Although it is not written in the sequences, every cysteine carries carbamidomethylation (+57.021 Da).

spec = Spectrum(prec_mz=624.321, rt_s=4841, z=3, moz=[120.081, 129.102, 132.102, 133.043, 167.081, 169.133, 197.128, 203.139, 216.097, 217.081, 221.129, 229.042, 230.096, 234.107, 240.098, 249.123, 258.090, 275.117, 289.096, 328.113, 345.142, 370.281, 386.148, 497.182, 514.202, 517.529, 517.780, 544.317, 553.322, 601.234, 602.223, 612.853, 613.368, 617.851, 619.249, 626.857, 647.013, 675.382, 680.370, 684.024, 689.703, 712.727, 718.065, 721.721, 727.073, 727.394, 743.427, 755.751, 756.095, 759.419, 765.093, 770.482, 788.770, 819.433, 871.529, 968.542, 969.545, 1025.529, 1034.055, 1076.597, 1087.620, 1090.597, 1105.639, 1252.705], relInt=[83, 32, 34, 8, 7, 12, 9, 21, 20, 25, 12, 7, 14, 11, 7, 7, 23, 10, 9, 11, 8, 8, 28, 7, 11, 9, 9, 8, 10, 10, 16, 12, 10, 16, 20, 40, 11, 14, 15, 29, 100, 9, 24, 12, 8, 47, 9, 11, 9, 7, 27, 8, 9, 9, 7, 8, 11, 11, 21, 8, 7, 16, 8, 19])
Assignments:
- y2, 234.107
- y5, 619.249
- b2++, 129.102
- b3, 370.281
- b10, 1105.639
- b10++, 553.322
- b11, 1252.705
- b11++, 626.857
- b12++, 675.382
- b14++, 819.433
- y2-H2O, 216.097
- y2-NH3, 217.081
- y3-NH3, 345.142
- y5-H2O, 601.234
- y5-NH3, 602.223
- b10-H2O, 1087.620
- b10-H2O++, 544.317
- b11-H2O++, 617.851
- internal PCQ, 386.148
- F immonium, 120.081
- C(cam) immonium, 133.043
Top hit: KKLPVGFTFSFPCQQS
Confidence: firm
Also possible: none in contention
PTMs: only the fixed ones; Formula: C87H131N21O23S; Share of listed intensity explained: 38%; Backbone bonds with an ion: 6 of 15; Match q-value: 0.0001; From protein: Hexokinase-1 (HK1, P19367); Location: 146-161; Precursor neutral mass: 1869.941 Da

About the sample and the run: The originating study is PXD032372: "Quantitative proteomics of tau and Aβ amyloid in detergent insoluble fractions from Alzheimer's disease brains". Sample source (organism): Homo sapiens. Enzyme used for proteolysis: Lys-N. Run on Orbitrap Eclipse, fragmented with HCD.